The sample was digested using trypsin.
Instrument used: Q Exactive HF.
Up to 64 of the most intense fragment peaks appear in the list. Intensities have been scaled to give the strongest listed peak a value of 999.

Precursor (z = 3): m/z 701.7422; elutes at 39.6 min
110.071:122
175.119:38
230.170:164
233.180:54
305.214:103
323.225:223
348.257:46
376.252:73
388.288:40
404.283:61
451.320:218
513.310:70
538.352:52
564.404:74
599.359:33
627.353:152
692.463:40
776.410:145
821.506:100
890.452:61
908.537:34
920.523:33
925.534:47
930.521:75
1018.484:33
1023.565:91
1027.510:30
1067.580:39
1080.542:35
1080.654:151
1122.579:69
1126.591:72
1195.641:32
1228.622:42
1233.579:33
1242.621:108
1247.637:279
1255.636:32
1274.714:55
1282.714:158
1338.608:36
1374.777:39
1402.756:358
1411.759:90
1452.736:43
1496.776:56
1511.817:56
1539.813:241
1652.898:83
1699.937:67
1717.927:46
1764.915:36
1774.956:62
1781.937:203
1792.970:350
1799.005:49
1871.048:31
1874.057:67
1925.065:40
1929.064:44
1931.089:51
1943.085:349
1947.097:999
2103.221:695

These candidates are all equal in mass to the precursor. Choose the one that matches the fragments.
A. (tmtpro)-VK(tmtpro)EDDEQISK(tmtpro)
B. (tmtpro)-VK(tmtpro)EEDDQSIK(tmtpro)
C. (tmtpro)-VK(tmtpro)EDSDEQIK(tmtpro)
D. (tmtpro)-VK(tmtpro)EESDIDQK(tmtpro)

C: (tmtpro)-VK(tmtpro)EDSDEQIK(tmtpro).

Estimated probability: 99%
Annotated peaks: 305.214 is tag ion | 404.283 is b1 | 451.320 is y1 | 564.404 is y2 | 692.463 is y3 | 821.506 is y4 | 1023.565 is y6 | 1080.654 is b4 | 1282.714 is b6 | 1411.759 is b7 | 1511.817 is a8 | 1539.813 is b8 | 1652.898 is b9 | 1699.937 is y9 | 2103.221 is precursor